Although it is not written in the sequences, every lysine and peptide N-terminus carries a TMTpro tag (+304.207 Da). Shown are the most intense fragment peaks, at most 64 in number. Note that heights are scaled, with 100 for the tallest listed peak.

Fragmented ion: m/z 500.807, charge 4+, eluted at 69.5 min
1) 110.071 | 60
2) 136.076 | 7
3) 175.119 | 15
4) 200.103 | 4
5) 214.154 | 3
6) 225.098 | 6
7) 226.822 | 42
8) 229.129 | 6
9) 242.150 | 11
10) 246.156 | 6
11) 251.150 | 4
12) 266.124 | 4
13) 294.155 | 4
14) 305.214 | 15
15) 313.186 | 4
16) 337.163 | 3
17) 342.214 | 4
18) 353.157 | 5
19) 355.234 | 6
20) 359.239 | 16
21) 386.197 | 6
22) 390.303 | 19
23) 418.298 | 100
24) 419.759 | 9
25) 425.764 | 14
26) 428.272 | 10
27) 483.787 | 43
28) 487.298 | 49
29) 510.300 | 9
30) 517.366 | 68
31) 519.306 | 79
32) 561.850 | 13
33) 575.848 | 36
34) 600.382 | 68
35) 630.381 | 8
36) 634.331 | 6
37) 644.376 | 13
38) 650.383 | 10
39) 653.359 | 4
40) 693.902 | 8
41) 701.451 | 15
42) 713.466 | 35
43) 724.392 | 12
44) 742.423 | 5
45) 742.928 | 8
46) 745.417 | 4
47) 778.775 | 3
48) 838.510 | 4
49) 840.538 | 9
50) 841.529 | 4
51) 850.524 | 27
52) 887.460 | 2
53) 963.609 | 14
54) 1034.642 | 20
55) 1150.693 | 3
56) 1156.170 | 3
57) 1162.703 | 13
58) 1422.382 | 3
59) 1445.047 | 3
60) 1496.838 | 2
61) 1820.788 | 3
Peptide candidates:
- LVPSHQAIHLLQIAR, near certain
Monoisotopic mass: 1999.2016 Da | Backbone bonds with an ion: 14 of 14 | Neutral mass: 1999.199 Da | Residues the ladder does not order: none
Identified fragments: b1 (418.298) | b7(2+) (519.306) | b2 (517.366) | y5 (600.382) | imm. H (110.071) | y4 (487.298) | b6(2+) (483.787) | b8(2+) (575.848) | y6 (713.466) | y7 (850.524) | y9 (1034.642) | a1 (390.303) | y3 (359.239) | b4 (701.451) | intact tag (305.214) | y1 (175.119) | y7(2+) (425.764) | y8 (963.609) | y10 (1162.703) | b9(2+) (644.376) | int LQ (242.150) | y11(2+) (650.383) | b7-18(2+) (510.300) | b5(2+) (419.759) | y13(2+) isotope (742.928) | y12(2+) (693.902) | int SH (225.098) | int PSHQAI (634.331) | int LLQ (355.234) | y2 (246.156) | y2-17 (229.129) | y13(2+) (742.423) | int SHQ (353.157) | int QAI (313.186) | y3-17 (342.214) | b5 (838.510) | int HQ (266.124) | int IH (251.150) | int QA (200.103) | b8 (1150.693) | int HQA (337.163) | int LQ-28 (214.154)

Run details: Digestion of the proteins employed trypsin. These spectra were measured on Orbitrap Fusion Lumos.